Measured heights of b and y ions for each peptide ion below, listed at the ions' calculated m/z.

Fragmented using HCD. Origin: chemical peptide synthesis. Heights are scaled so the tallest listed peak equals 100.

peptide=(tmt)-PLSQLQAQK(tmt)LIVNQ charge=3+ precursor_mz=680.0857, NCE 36
(147.076,51%) y1
(261.119,49%) y2
(360.188,8%) y3
(440.307,22%) b2
(527.339,13%) b3
(655.398,90%) b4
(726.951,89%) b9(2+)
(768.482,49%) b5
(783.493,100%) b10(2+)
(840.035,57%) b11(2+)
(889.569,22%) b12(2+)
(896.540,17%) b6
(943.614,8%) y6
(946.590,8%) b13(2+)
(967.577,5%) b7
(1071.672,5%) y7
(1095.636,5%) b8
(1142.709,5%) y8

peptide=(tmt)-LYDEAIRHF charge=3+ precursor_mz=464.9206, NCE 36
(166.086,14%) y1
(286.669,3%) y4(2+)
(303.145,15%) y2
(322.187,8%) y5(2+)
(343.254,46%) b1
(386.709,1%) y6(2+)
(506.318,30%) b2
(545.808,24%) b7(2+)
(572.330,31%) y4
(614.338,3%) b8(2+)
(621.345,100%) b3
(643.367,29%) y5
(750.387,34%) b4
(772.410,9%) y6
(821.424,16%) b5
(887.437,6%) y7
(934.508,6%) b6
(1050.500,3%) y8
(1090.609,2%) b7

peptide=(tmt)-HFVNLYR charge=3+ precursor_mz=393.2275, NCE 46
(175.119,41%) y1
(184.118,12%) b1(2+)
(338.182,13%) y2
(367.229,100%) b1
(451.266,6%) y3
(514.298,8%) b2
(565.309,8%) y4
(664.378,2%) y5